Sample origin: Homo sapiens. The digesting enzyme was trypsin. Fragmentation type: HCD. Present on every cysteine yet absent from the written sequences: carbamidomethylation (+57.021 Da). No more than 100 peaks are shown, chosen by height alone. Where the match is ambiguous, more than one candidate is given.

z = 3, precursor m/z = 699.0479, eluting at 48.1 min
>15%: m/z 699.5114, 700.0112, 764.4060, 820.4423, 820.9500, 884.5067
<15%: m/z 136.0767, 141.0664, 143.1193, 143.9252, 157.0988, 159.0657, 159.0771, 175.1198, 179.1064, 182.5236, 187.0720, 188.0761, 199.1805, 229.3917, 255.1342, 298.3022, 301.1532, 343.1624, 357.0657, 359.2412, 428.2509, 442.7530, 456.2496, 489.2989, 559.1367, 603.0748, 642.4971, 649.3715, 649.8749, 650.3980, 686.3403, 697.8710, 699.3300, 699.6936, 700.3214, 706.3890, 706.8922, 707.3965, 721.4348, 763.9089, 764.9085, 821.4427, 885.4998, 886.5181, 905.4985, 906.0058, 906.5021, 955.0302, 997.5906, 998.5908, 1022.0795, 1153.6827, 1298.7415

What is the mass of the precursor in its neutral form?
Taking the proton mass 1.00728 off the m/z and then multiplying by 3 gives 2094.122 Da.

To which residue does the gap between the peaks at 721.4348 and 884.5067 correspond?
Subtraction gives 163.0719, which matches the residue mass of tyrosine (Y) (163.0633).

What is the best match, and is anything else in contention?
GEVGLLDNSGGVIYAYKALR (99%)

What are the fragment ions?
175.12 y1, 359.24 y3, 650.40 y5, 721.43 y6, 884.51 y7, 442.75 y7^2, 997.59 y8, 1153.68 y10, 649.37 y12^2, 706.39 y13^2, 763.91 y14^2, 820.44 y15^2, 905.50 y17^2, 955.03 y18^2, 187.07 b2, 343.16 b4, 456.25 b5, 159.08 a2, 428.25 a5, 157.10 int(VG), 301.15 int(SGGV), 136.08 imm Y, 188.08 b2 13C, 649.87 y12^2 13C, 706.89 y13^2 13C, 707.40 y13^2 13C2, 820.95 y15^2 13C, 906.01 y17^2 13C, 906.50 y17^2 13C2, 998.59 y8 13C

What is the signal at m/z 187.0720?
The peak at m/z 187.0720 is b2: the first 2 residues (GE), charge 1+.

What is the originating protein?
Peroxisomal sarcosine oxidase (PIPOX, Q9P0Z9), residues 137 to 156.

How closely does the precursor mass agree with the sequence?
The error is +5.2 ppm, given a calculated m/z of 699.0443.